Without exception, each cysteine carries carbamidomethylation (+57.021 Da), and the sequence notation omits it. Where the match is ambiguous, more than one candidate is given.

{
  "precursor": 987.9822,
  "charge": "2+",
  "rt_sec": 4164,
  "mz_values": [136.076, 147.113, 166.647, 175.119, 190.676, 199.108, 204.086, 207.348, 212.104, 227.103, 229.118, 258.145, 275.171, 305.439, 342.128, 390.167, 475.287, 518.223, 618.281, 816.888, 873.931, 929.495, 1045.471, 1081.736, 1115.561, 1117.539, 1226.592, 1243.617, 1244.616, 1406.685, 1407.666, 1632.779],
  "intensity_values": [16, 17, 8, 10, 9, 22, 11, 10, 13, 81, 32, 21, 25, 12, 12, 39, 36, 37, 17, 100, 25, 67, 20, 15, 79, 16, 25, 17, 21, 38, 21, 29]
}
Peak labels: {"y1+": 147.11, "y2+": 275.17, "y4+": 475.29, "y8+": 929.50, "y10+": 1115.56, "y11+": 1243.62, "y12+": 1406.69, "y14+": 1632.78, "y14++": 816.89, "b2+": 229.12, "y2-NH3+": 258.15, "y11-NH3+": 1226.59, "int PE-CO": 199.11, "int PE": 227.10, "int EPD": 342.13, "int PEY": 390.17, "int PEYQ": 518.22, "imm Y": 136.08, "y11+ isotope": 1244.62}
Possible identities: {"IDLPEYQGEPDEISIQK selected as M+1": "90%"}
Mods: none
Chemical formula: C87H136N20O32
Theoretical neutral mass: 1972.9630 Da
Source protein: Inosine triphosphate pyrophosphatase (Itpa, Q9D892)
Precursor neutral mass: 1973.950 Da (M+1 peak)
Residues the ladder does not order: I1-D2, P4-E5, G8-E9, P10-I13, S14-I15

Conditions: The sample was prepared from Mus musculus. The study tests a simple gas-curtain device (NanoBlow) that keeps contaminant ions out of the mass spectrometer inlet during nanoLC-MS. A mouse brain tryptic digest was injected repeatedly at two peptide loads to follow contaminant build-up and peptide identifications over many injections. The sample: material: brain tryptic digest; dose: 100 ng peptide injected. Digested with trypsin. Fragment spectra were generated by HCD and measured on Q Exactive.